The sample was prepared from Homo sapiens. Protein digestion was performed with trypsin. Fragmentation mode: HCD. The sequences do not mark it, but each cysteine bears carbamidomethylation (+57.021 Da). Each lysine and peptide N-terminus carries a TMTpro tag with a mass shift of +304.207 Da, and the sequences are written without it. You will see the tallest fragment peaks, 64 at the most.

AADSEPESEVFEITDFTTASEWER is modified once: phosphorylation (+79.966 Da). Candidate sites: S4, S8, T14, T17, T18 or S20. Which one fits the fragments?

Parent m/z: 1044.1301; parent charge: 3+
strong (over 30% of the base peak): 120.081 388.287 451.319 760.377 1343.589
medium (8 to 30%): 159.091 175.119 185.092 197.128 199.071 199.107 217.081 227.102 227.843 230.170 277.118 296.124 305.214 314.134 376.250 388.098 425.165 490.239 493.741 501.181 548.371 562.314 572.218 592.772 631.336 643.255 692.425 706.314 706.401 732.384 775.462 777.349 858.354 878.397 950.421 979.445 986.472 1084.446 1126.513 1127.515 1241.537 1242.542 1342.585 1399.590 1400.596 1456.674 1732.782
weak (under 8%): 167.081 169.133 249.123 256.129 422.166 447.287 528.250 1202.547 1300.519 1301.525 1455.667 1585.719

A fit to b5+ at 858.354 and b7+ at 1084.446 is obtained with S4 and not with S8. The observation of b5+ at 858.354, b7+ at 1084.446 and y11+ at 1342.585 is consistent with S4 and inconsistent with T14. Ion(s) b5+ at 858.354, y9+ at 1126.513 and y11+ at 1342.585: match for S4, no match for T17. S4 is the modified position, so the peptide reads AADS[Phospho]EPESEVFEITDFTTASEWER.

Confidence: 99%
Ions assigned:
mz,ion
175.12,y1+ +R
490.24,y3+ +WE
706.31,y5+ +SE
777.35,y6+ +A
878.40,y7+ +T
979.45,y8+ +T
1126.51,y9+ +F
1241.54,y10+ +D
1342.59,y11+ +T
1455.67,y12+ +I
376.25,b1+ +A
447.29,b2+ +A
562.31,b3+ +D
858.35,b5+ +S[Phospho]E
1084.45,b7+ +PE
1300.52,b9+ +SE
1399.59,b10+ +V
631.34,b4-H3PO4+
760.38,b5-H3PO4+
986.47,b7-H3PO4+
1202.55,b9-H3PO4+
199.07,internal ES-H2O
199.11,internal EP-CO
217.08,internal ES
227.10,internal EP
249.12,internal FT
277.12,internal FE
296.12,internal PES-H2O
314.13,internal PES
120.08,immonium F
159.09,immonium W
305.21,tag ion
1127.52,y9+ iso1
1242.54,y10+ iso1
1301.53,b9+ iso1
1343.59,y11+ iso1
1400.60,b10+ iso1